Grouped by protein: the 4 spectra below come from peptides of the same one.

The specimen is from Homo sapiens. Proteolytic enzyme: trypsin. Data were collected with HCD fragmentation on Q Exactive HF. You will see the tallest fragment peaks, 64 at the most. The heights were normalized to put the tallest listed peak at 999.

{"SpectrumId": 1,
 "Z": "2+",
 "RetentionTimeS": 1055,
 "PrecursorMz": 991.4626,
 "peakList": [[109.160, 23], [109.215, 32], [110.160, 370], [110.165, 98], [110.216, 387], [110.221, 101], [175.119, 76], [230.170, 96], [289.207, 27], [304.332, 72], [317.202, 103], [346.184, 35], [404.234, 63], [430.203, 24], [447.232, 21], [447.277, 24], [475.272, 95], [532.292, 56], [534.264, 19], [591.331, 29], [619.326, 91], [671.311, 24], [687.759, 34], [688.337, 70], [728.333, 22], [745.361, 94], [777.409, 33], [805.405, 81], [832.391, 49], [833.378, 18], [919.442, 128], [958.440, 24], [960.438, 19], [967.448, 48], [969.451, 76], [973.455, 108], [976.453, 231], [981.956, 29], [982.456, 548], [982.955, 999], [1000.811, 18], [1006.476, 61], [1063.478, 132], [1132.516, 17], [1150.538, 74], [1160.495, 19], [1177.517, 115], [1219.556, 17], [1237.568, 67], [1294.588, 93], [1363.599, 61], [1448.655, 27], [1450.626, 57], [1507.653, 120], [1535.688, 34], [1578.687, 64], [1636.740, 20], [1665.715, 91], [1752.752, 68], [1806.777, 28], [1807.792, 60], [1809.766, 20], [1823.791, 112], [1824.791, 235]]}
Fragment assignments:
* 175.119 = y1
* 346.184 = y3
* 447.232 = y4
* 534.264 = y5
* 688.337 = y7
* 745.361 = y8
* 832.391 = y9
* 976.453 = y11
* 1063.478 = y12
* 1177.517 = y13
* 1363.599 = y14
* 1450.626 = y15
* 1507.653 = y16
* 1578.687 = y17
* 1665.715 = y18
* 317.202 = b1
* 404.234 = b2
* 475.272 = b3
* 532.292 = b4
* 619.326 = b5
* 805.405 = b6
* 919.442 = b7
* 1006.476 = b8
* 1150.538 = b10
* 1237.568 = b11
* 1294.588 = b12
* 1448.655 = b14
* 1535.688 = b15
* 1636.740 = b16
* 1807.792 = b18
* 430.203 = y4-NH3
* 671.311 = y7-NH3
* 728.333 = y8-NH3
* 958.440 = y11-H2O
* 1160.495 = y13-NH3
* 1132.516 = b10-H2O
* 1219.556 = b11-H2O
* 289.207 = a1
* 447.277 = a3
* 591.331 = a5
* 777.409 = a6
* 982.456 = precursor-H2O++
* 982.955 = precursor-NH3++
* 230.170 = cleaved tag
Call: [+229.1629]-SSAGSWNSGSSGPGSTGNR [99%]

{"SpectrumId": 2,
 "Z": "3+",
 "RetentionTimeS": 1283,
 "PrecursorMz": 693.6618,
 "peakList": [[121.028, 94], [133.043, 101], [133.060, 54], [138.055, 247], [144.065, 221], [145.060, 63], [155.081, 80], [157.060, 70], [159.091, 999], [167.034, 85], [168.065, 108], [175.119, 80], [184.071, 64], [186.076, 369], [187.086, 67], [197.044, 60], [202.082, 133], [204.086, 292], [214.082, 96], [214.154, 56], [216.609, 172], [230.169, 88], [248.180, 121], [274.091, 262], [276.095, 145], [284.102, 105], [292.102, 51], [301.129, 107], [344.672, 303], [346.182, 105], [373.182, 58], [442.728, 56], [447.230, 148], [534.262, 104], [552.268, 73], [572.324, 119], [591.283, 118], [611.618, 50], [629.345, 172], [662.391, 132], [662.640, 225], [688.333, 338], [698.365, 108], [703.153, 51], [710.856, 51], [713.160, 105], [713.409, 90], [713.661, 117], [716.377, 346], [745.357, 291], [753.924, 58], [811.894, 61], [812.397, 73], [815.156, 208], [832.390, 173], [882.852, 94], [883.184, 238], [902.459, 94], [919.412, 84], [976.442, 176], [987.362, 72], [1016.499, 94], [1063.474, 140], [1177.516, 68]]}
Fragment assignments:
* 175.119 = y1
* 346.182 = y3
* 447.230 = y4
* 534.262 = y5
* 591.283 = y6
* 688.333 = y7
* 344.672 = y7++
* 745.357 = y8
* 373.182 = y8++
* 832.390 = y9
* 919.412 = y10
* 976.442 = y11
* 1063.474 = y12
* 1177.516 = y13
* 572.324 = b4
* 629.345 = b5
* 716.377 = b6
* 902.459 = b7
* 1016.499 = b8
* 698.365 = b6-H2O
* 145.060 = int. GS
* 155.081 = int. GP
* 184.071 = int. NS-H2O
* 202.082 = int. NS
* 301.129 = int. WN
* 159.091 = W immonium
* 230.169 = cleaved tag
Call: [+229.1629]-PSSAGSWNSGSSGPGSTGNR [99%]

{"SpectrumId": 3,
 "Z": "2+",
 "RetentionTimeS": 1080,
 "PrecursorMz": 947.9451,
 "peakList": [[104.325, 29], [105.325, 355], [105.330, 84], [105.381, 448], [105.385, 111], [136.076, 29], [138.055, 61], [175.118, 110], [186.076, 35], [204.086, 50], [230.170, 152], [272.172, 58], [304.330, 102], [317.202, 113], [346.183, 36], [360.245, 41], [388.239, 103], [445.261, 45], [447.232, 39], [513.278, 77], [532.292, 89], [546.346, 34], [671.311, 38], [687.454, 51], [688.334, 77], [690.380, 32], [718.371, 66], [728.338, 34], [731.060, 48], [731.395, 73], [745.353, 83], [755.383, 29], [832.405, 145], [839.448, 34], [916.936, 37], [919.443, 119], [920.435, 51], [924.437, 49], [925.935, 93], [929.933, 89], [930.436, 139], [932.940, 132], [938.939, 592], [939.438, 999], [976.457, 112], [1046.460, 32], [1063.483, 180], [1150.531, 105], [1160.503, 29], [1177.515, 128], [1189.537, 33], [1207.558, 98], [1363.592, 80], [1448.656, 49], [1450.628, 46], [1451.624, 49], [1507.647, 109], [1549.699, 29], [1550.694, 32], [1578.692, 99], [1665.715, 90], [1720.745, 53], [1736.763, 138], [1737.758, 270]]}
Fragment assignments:
* 175.118 = y1
* 346.183 = y3
* 447.232 = y4
* 688.334 = y7
* 745.353 = y8
* 1177.515 = y13
* 1363.592 = y14
* 1450.628 = y15
* 1507.647 = y16
* 1578.692 = y17
* 317.202 = b1
* 388.239 = b2
* 445.261 = b3
* 532.292 = b4
* 718.371 = b5
* 832.405 = b6
* 919.443 = b7
* 976.457 = b8
* 1063.483 = b9
* 1150.531 = b10
* 1207.558 = b11
* 1448.656 = b14
* 1549.699 = b15
* 1720.745 = b17
* 671.311 = y7-NH3
* 728.338 = y8-NH3
* 1160.503 = y13-NH3
* 1046.460 = b9-NH3
* 1189.537 = b11-H2O
* 360.245 = a2
* 690.380 = a5
* 938.939 = precursor-H2O++
* 939.438 = precursor-NH3++
* 230.170 = cleaved tag
* 1451.624 = y15 M+1
* 1550.694 = b15 M+1
Call: [+229.1629]-SAGSWNSGSSGPGSTGNR [99%]

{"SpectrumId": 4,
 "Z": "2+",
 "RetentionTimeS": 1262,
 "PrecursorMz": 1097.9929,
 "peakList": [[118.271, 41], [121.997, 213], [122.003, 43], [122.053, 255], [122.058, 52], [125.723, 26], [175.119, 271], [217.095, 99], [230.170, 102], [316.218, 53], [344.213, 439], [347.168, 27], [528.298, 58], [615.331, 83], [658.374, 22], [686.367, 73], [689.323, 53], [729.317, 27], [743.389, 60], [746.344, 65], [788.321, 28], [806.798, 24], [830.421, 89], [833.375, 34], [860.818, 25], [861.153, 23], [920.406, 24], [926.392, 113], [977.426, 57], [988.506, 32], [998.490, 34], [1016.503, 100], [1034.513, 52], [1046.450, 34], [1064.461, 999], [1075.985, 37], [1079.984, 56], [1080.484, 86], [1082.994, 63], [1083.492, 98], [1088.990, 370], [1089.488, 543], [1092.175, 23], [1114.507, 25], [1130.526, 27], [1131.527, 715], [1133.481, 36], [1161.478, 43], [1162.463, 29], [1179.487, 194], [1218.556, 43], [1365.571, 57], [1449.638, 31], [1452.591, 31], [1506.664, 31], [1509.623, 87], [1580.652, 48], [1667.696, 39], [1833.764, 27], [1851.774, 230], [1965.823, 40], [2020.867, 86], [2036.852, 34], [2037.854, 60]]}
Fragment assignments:
* 175.119 = y1
* 347.168 = y3
* 689.323 = y7
* 746.344 = y8
* 833.375 = y9
* 920.406 = y10
* 977.426 = y11
* 1064.461 = y12
* 1179.487 = y13
* 1365.571 = y14
* 1452.591 = y15
* 1509.623 = y16
* 1580.652 = y17
* 1667.696 = y18
* 1851.774 = y20
* 926.392 = y20++
* 344.213 = b1
* 528.298 = b3
* 615.331 = b4
* 686.367 = b5
* 743.389 = b6
* 830.421 = b7
* 1016.503 = b8
* 1131.527 = b9
* 1218.556 = b10
* 1449.638 = b13
* 1506.664 = b14
* 2020.867 = b20
* 729.317 = y8-NH3
* 1046.450 = y12-H2O
* 1161.478 = y13-H2O
* 1162.463 = y13-NH3
* 1833.764 = y20-H2O
* 998.490 = b8-H2O
* 1114.507 = b9-NH3
* 316.218 = a1
* 658.374 = a5
* 988.506 = a8
* 1088.990 = precursor-H2O++
* 1089.488 = precursor-NH3++
* 230.170 = cleaved tag
Call: [+229.1629]-NPSSAGSWN[+0.9840]SGSSGPGSTGN[+0.9840]R [99%]

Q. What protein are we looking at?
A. Fibrinogen alpha chain (FGA, P02671).

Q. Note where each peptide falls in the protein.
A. NPSSAGSWNSGSSGPGSTGNR (288-308), PSSAGSWNSGSSGPGSTGNR (289-308), SSAGSWNSGSSGPGSTGNR (290-308), SAGSWNSGSSGPGSTGNR (291-308).

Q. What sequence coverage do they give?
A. The peptides cover 21 of the 866 residues, i.e. 2%.